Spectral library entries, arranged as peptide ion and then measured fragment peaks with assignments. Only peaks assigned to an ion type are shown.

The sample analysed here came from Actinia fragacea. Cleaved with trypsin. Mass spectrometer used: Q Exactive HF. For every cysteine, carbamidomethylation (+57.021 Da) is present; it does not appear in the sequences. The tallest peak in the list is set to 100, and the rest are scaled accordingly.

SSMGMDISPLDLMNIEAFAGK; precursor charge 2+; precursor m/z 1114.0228
102.06  6 "imm E", 104.05  30 "imm M", 120.08  8 "imm F", 129.10  9 "y1-H2O", 147.11  6 "y1", 175.07  4 "b2", 189.07  10 "int. MG", 201.12  10 "int. IS"
204.13  16 "y2", 215.14  5 "int. IE-CO", 219.08  5 "int. SM", 229.12  6 "int. DI", 243.13  5 "int. IE", 275.17  21 "y3", 276.10  4 "int. SMG", 288.10  13 "b3-H2O"
304.10  19 "int. GMD", 316.15  8 "int. DIS", 320.11  4 "int. MGM", 326.17  10 "int. PLD", 345.12  7 "b4-H2O", 363.13  21 "b4", 413.20  5 "int. DISP", 422.24  22 "y4"
428.21  5 "int. NIEA", 435.13  30 "int. MGMD", 439.25  8 "int. PLDL", 476.16  7 "b5-H2O", 493.27  22 "y5", 494.17  6 "b5", 570.29  8 "int. PLDLM", 591.19  17 "b6-H2O"
604.30  4 "y6-H2O", 609.20  26 "b6", 622.32  33 "y6", 684.33  9 "int. PLDLMN", 694.29  6 "a7", 704.27  5 "b7-H2O", 709.87  4 "y13++", 710.37  5 "y13++ iso1"
722.28  9 "b7", 735.40  9 "y7", 791.30  6 "b8-H2O", 809.31  7 "b8", 849.44  22 "y8", 980.48  22 "y9", 1093.57  16 "y10", 1208.59  19 "y11"
1321.67  8 "y12", 1401.70  6 "y13-NH3", 1418.73  100 "y13", 1505.76  76 "y14", 1618.84  10 "y15", 1733.87  17 "y16"
P(correct): 0.99

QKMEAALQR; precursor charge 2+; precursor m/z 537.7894
101.07  8 "a1", 101.11  4 "imm K", 102.06  13 "imm E", 104.05  6 "imm M", 112.09  7 "imm R-NH3", 143.08  11 "int. AA", 158.09  5 "y1-NH3", 173.09  7 "int. EA-CO"
175.12  30 "y1", 201.09  5 "int. EA", 239.15  44 "b2-H2O", 240.13  46 "b2-NH3", 257.16  3 "b2", 261.09  5 "int. ME", 286.15  4 "y2-NH3", 303.18  9 "y2"
371.17  12 "b3-NH3", 388.20  4 "b3", 416.26  10 "y3", 487.30  23 "y4", 500.21  4 "b4-NH3", 528.78  68 "prec-H2O++", 558.33  47 "y5", 571.25  3 "b5-NH3"
669.36  3 "y6-H2O", 687.38  50 "y6", 818.42  100 "y7", 946.51  4 "y8"
P(correct): 0.99

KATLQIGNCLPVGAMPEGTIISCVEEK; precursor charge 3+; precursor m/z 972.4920
101.07  3 "imm Q", 104.05  7 "imm M", 129.10  11 "y1-H2O", 130.09  3 "y1-NH3", 133.04  3 "imm C(cam)", 147.11  5 "y1", 169.13  12 "int. PV-CO", 183.11  3 "b2-NH3"
197.13  8 "int. PV", 199.11  6 "int. PE-CO", 227.10  10 "int. PE", 242.15  4 "int. LQ", 254.15  23 "int. PVG", 258.14  3 "y2-H2O", 272.16  3 "int. GTI", 276.15  3 "y2"
284.12  6 "int. PEG", 325.19  16 "int. PVGA", 332.10  4 "int. GNC", 367.16  6 "y6-H2O++", 385.17  5 "int. PEGT", 387.18  3 "y3-H2O", 405.20  4 "y3", 414.27  3 "b4"
445.18  4 "int. IGNC", 456.23  8 "int. PVGAM", 480.24  3 "y8-H2O++", 493.76  11 "b9++", 498.25  4 "int. PEGTI", 504.26  3 "y4", 542.33  4 "b5", 550.30  7 "b10++"
598.83  6 "b11++", 611.34  6 "int. PEGTII", 648.36  3 "b12++", 655.41  8 "b6", 664.29  7 "y5", 672.33  8 "y12-H2O++", 676.87  9 "b13++", 681.33  40 "y12++"
703.87  5 "b14-NH3++", 712.38  6 "b14++", 712.89  6 "b14++ iso1", 746.85  6 "y13++", 751.33  26 "y6", 826.47  3 "b8", 864.41  23 "y7", 908.94  6 "y17++"
977.49  11 "y8", 986.51  9 "b9", 1078.53  4 "y9", 1082.56  3 "b10-NH3", 1099.59  46 "b10", 1135.56  18 "y10", 1264.60  7 "y11", 1295.70  5 "b12"
1343.65  7 "y12-H2O", 1361.66  100 "y12", 1423.77  12 "b14", 1492.69  8 "y13", 1554.81  16 "b15", 1620.74  4 "y15", 1816.87  4 "y17"
P(correct): 0.99